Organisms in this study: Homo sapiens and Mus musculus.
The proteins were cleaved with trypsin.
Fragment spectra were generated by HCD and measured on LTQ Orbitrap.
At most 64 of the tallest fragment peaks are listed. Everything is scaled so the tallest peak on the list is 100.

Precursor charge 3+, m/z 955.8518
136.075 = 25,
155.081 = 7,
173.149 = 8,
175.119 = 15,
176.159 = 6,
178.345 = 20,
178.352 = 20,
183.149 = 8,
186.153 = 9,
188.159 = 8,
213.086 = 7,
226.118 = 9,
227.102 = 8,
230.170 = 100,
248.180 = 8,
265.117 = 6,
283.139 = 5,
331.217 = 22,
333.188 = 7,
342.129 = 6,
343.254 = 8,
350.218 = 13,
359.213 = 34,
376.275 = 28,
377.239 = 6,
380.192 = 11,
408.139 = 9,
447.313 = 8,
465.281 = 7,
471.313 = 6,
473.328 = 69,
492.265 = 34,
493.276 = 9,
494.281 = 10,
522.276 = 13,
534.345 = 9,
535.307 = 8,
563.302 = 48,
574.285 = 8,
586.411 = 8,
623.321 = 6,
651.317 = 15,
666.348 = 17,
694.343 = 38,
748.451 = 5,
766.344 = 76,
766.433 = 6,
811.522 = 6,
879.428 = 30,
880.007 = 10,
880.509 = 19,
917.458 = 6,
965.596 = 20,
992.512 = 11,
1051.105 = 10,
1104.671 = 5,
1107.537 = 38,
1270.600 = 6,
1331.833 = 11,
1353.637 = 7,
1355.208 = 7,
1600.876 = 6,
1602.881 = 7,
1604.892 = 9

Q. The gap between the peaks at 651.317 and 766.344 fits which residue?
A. It works out to 115.027, which fits aspartate (D) (residue mass 115.027).

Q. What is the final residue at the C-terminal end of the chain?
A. That is lysine (K).

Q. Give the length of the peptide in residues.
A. Residues: 20.

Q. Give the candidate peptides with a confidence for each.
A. [+229.1629]-EYEDLLDYTYPLRPGPQLPK[+229.1629]
Estimated probability: 0.99

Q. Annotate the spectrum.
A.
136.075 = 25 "Y immonium",
155.081 = 7 "int. PG",
173.149 = 8 "?",
175.119 = 15 "?",
176.159 = 6 "?",
178.345 = 20 "?",
178.352 = 20 "?",
183.149 = 8 "?",
186.153 = 9 "?",
188.159 = 8 "?",
213.086 = 7 "?",
226.118 = 9 "int. PQ",
227.102 = 8 "?",
230.170 = 100 "cleaved tag",
248.180 = 8 "?",
265.117 = 6 "int. YT",
283.139 = 5 "int. GPQ",
331.217 = 22 "a_1",
333.188 = 7 "?",
342.129 = 6 "?",
343.254 = 8 "?",
350.218 = 13 "?",
359.213 = 34 "b_1",
376.275 = 28 "y_1",
377.239 = 6 "?",
380.192 = 11 "int. PGPQ",
408.139 = 9 "int. YED",
447.313 = 8 "?",
465.281 = 7 "?",
471.313 = 6 "?",
473.328 = 69 "y_2",
492.265 = 34 "?",
493.276 = 9 "int. PGPQL",
494.281 = 10 "a_2",
522.276 = 13 "b_2",
534.345 = 9 "?",
535.307 = 8 "?",
563.302 = 48 "?",
574.285 = 8 "?",
586.411 = 8 "y_3",
623.321 = 6 "a_3",
651.317 = 15 "b_3",
666.348 = 17 "?",
694.343 = 38 "?",
748.451 = 5 "?",
766.344 = 76 "b_4",
766.433 = 6 "?",
811.522 = 6 "y_5",
879.428 = 30 "b_5",
880.007 = 10 "y_13++",
880.509 = 19 "y_13++ isotope",
917.458 = 6 "?",
965.596 = 20 "y_7",
992.512 = 11 "b_6",
1051.105 = 10 "?",
1104.671 = 5 "y_8-NH3",
1107.537 = 38 "b_7",
1270.600 = 6 "b_8",
1331.833 = 11 "y_10",
1353.637 = 7 "b_9-H2O",
1355.208 = 7 "?",
1600.876 = 6 "?",
1602.881 = 7 "?",
1604.892 = 9 "?"